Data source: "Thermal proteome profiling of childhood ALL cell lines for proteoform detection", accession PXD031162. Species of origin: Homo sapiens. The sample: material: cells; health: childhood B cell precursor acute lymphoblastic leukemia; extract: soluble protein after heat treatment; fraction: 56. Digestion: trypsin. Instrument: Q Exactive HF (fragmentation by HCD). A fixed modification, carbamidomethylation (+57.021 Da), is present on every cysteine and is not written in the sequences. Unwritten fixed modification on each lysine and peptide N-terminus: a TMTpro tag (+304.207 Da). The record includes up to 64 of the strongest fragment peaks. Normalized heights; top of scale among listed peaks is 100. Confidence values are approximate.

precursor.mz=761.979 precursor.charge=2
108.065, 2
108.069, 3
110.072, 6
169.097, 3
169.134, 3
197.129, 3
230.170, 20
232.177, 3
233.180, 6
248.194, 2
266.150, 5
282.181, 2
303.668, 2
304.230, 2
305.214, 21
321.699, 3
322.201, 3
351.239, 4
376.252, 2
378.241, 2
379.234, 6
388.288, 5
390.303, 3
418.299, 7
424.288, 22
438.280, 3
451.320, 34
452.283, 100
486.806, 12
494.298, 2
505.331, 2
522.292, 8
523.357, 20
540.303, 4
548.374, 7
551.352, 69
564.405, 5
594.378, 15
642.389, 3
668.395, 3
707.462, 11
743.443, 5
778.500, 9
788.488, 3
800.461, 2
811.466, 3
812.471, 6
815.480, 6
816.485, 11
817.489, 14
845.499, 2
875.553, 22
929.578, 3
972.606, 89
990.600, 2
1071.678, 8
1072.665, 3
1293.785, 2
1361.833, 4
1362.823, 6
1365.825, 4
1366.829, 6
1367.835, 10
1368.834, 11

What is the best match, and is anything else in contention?
FVPPALE(me)K (fairly high)

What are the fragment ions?
451.320 is y1; 594.378 is y2; 707.462 is y3; 778.500 is y4; 875.553 is y5; 438.280 is y5++; 972.606 is y6; 486.806 is y6++; 1071.678 is y7; 452.283 is b1; 551.352 is b2; 929.578 is b6; 424.288 is a1; 523.357 is a2; 169.097 is int(PA); 169.134 is int(VP-CO); 197.129 is int(VP); 266.150 is int(PPA); 282.181 is int(PAL); 379.234 is int(PPAL); 522.292 is int(PPALE(me)); 305.214 is intact tag